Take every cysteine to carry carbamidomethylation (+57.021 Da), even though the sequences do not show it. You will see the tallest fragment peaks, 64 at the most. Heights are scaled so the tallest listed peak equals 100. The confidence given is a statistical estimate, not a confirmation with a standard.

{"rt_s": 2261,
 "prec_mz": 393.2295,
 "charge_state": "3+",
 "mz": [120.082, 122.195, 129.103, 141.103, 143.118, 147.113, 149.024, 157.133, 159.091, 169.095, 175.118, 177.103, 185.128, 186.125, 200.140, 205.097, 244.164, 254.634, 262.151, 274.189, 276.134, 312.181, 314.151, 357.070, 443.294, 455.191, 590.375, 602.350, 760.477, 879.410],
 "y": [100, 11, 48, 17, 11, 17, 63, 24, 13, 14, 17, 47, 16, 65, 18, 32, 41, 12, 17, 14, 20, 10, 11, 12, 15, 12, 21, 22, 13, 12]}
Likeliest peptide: NVGFAVFAKPK
Chance of being right: 98%
PTMs: none; Theoretical neutral mass: 1176.6655 Da; Mass error: +1.0 ppm; Explained intensity: 46%; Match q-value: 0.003; Measured neutral mass: 1176.667 Da; Residues whose order the peaks leave open: N1-F4, A5-V6, A8-K9
Fragment assignments:
imm(F) 120.082
y1-H2O 129.103
y1 147.113
a2 186.125
y2 244.164
GFA internal 276.134
y4 443.294
y5 590.375
y7 760.477

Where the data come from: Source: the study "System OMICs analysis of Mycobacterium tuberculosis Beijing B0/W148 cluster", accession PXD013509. Material from Mycobacterium tuberculosis was analysed. Recorded for this sample: material: cells; medium: Middlebrook 7H9 with OADC; extract: whole-cell lysate, in-gel trypsin digest. Proteins were proteolysed with trypsin. Data acquired on Q Exactive.